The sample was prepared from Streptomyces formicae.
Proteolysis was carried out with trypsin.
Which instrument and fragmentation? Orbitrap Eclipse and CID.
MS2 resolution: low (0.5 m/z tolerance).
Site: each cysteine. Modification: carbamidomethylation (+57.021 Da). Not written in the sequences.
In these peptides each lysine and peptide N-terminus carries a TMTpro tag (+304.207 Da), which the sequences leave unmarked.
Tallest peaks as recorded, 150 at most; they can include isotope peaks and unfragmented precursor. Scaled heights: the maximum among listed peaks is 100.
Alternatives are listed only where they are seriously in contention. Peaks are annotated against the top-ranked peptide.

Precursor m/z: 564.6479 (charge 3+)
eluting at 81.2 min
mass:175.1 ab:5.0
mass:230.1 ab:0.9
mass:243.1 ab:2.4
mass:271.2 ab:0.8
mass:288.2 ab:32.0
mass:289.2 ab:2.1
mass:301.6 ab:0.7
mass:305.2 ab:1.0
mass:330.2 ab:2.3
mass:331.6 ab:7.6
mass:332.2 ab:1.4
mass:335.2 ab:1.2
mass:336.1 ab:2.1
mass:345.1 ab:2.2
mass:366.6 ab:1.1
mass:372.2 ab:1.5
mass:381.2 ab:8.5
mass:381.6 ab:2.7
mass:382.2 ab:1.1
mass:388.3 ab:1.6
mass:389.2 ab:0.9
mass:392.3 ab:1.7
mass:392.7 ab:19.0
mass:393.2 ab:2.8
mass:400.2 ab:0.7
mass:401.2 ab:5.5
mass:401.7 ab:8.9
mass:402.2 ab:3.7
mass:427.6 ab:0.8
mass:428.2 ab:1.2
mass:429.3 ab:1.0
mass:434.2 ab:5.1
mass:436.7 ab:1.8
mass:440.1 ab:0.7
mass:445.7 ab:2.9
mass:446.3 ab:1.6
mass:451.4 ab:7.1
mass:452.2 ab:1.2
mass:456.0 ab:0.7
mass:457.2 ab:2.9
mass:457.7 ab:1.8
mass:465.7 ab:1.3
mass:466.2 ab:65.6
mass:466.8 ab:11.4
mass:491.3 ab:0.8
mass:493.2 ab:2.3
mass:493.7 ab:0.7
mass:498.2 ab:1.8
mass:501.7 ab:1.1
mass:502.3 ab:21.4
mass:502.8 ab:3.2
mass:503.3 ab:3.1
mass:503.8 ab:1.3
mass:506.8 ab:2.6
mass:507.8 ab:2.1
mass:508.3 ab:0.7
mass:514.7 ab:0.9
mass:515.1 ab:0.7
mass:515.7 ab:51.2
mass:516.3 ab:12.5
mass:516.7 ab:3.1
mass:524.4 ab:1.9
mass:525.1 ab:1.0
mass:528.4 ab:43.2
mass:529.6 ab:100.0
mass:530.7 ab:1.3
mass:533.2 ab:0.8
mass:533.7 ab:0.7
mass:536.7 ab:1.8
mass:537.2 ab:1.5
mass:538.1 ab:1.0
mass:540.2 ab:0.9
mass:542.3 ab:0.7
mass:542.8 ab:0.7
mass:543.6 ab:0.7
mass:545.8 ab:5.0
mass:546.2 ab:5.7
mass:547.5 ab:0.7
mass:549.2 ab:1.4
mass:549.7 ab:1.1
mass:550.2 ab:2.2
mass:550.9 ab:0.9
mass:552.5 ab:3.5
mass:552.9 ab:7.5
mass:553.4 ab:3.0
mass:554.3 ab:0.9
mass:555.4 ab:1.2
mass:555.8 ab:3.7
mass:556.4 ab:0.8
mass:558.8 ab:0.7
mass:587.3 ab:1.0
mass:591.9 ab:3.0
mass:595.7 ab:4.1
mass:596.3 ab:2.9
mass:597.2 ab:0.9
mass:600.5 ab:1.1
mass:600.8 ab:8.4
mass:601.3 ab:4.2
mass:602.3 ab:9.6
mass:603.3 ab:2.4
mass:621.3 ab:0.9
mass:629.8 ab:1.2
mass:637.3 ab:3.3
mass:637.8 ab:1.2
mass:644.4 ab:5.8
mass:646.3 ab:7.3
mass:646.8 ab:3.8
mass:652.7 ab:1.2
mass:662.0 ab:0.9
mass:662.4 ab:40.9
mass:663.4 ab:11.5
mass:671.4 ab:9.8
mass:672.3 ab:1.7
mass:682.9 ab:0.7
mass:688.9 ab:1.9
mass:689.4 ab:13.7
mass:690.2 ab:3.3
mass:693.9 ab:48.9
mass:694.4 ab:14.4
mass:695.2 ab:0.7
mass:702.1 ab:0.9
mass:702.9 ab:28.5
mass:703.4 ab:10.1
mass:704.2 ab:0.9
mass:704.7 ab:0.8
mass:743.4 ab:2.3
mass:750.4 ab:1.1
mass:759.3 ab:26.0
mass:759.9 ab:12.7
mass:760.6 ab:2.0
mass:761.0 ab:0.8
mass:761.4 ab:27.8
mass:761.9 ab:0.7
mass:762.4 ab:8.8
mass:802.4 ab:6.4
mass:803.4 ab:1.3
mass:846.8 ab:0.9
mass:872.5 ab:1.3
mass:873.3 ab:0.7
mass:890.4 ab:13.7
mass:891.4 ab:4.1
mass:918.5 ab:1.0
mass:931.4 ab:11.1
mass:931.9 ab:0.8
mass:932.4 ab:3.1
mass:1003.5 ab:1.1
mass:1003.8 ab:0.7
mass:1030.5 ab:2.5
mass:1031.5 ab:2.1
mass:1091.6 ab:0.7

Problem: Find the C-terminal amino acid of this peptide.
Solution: R, arginine.

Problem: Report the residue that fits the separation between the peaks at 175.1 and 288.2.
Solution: gap=113.1; residue=leucine or isoleucine (L/I); residue mass=113.1

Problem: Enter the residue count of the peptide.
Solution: 12 residues.

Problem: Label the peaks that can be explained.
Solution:
  175.1 y_1
  288.2 y_2
  401.2 y_3
  502.3 y_4
  662.4 y_5
  331.6 y_5^2
  761.4 y_6
  381.2 y_6^2
  890.4 y_7
  445.7 y_7^2
  545.8 y_9^2
  434.2 b_1
  602.3 b_3
  689.4 b_4
  802.4 b_5
  401.7 b_5^2
  931.4 b_6
  466.2 b_6^2
  1030.5 b_7
  515.7 b_7^2
  646.3 b_9^2
  702.9 b_10^2
  759.3 b_11^2
  644.4 y_5-18
  743.4 y_6-18
  671.4 b_4-18
  637.3 b_9-18^2
  693.9 b_10-18^2
  603.3 b_3+i
  663.4 y_5+i
  672.3 b_4-18+i
  690.2 b_4+i
  803.4 b_5+i
  891.4 y_7+i

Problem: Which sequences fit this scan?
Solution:
  EPASLEVCTLLR	0.99

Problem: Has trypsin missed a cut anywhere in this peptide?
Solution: No missed cleavages.

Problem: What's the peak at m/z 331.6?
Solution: m/z 331.6: y_5^2, the last 5 residues (CTLLR), charge 2+.

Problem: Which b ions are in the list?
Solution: b1, b3, b4, b5, b6, b7, b9, b10 and b11.

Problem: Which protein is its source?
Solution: Hypoxanthine phosphoribosyltransferase (KY5_4450, A0A291QD12), residues 125 to 136; it is shared, with other genes numbering 1.